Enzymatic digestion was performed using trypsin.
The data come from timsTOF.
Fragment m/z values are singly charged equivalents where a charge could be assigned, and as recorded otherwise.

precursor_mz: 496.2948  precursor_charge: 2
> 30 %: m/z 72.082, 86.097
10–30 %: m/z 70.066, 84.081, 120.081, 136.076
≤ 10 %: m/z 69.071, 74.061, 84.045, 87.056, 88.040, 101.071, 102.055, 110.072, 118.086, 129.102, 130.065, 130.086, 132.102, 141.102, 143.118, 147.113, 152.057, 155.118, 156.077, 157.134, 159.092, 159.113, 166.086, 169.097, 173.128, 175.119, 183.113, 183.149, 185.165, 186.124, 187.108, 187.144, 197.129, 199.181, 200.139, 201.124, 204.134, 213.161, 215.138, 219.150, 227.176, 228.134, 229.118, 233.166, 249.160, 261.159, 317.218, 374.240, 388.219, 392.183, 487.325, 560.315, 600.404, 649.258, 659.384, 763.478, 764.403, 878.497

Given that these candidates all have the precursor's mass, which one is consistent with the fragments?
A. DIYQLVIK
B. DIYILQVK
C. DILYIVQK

B
b and y ions that find a matching peak: 5 for A, 7 for B and 5 for C.

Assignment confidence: very high
Peak annotations:
147.113  y1
374.240  y3
487.325  y4
600.404  y5
763.478  y6
229.118  b2
392.183  b3
129.102  y1-18
130.086  y1-17
88.040  a1
201.124  a2
199.181  int IL-28
200.139  int QV-28
227.176  int IL
228.134  int QV
72.082  Imm-V
84.045  Imm-Q-17
84.081  Imm-K-17
86.097  Imm-L/I
101.071  Imm-Q
136.076  Imm-Y